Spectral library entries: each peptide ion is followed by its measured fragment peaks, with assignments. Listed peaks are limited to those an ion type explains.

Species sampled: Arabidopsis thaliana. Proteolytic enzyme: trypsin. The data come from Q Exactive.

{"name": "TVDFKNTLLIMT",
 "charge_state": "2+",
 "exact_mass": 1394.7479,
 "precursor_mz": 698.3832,
 "mass": [705.3573,806.4029,901.4725,919.4882,1014.5561,1032.5723,1145.6483],
 "i": [12,16,18,52,28,100,29],
 "assignment": ["b6","b7","b8-H2O","b8","b9-H2O","b9","b10"]}
Estimated confidence: firm, 99%

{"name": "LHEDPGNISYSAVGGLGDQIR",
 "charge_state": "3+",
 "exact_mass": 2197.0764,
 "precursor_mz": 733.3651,
 "mass": [473.2213,482.2275,495.2219,588.3102,598.2753,633.7824,649.2948,701.3904,758.4186,763.3320,815.4391,876.4186,914.5111,945.4429,963.4526,985.5347,1072.5721,1266.5793,1284.5977,1322.6586],
 "i": [7,10,6,28,8,4,4,4,27,24,100,27,31,19,16,14,30,13,15,9],
 "assignment": ["b9-H2O(2+)","b9(2+)","b4","y5","b11-H2O(2+)","b12-H2O(2+)","b6","y6","y7","b7","y8","b8","y9","b9-H2O","b9","y10","y11","b12-H2O","b12","y13"]}
Estimated confidence: firm, 99%

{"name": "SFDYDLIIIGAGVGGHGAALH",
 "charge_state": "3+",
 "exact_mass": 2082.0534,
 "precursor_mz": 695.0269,
 "mass": [350.1358,394.1257,468.2595,502.2589,507.2104,558.7928,610.2172,615.3337,628.2264,662.3341,719.3575,741.3108,875.4498,946.4828,1003.5069,1116.5903,1229.6787],
 "i": [32,23,7,23,18,27,10,14,8,7,41,8,31,17,100,74,31],
 "assignment": ["b3","int(DYD)","y5","y12(2+)","int(DYDL)","y13(2+)","b5-H2O","y14(2+)","b5","y7","y8","b6","y10","y11","y12","y13","y14"]}
Estimated confidence: firm, 99%